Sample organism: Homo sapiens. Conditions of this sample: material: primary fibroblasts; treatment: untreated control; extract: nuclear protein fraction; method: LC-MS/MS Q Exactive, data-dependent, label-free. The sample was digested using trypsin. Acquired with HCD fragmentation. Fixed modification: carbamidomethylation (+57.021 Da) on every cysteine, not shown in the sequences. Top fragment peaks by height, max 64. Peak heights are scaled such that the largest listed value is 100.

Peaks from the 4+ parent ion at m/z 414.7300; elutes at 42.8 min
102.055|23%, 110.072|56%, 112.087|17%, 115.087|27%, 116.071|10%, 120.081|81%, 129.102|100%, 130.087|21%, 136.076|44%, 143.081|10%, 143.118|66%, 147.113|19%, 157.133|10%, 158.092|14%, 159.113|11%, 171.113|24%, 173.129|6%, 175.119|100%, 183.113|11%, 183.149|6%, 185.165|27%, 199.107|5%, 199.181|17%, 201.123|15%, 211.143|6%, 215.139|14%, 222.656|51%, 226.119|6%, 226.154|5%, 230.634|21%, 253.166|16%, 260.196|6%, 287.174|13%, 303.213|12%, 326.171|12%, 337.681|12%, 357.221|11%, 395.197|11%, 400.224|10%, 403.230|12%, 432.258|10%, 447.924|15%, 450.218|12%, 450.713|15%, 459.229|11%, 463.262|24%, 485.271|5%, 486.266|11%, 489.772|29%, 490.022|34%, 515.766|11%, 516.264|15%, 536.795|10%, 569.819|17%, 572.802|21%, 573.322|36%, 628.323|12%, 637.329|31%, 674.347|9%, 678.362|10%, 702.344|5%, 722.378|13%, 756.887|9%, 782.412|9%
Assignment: VLGLELNKDRDVER
Reliability: highly likely, 90%
PTMs: none
Calculated monoisotopic mass: 1654.9002 Da
Precursor mass error: -5.6 ppm
Species: Homo sapiens
Peak identities:
- immonium E, 102.06
- immonium R-NH3, 112.09
- y1-NH3, 158.09
- y1, 175.12
- a2, 185.17
- y5++, 337.68
- y6++, 395.20
- y3, 403.23
- internal-ELNK, 485.27
- y8++, 516.26
- y9++, 572.80
- y10-H2O++, 628.32
- y10++, 637.33
- y5, 674.35
- y12++, 722.38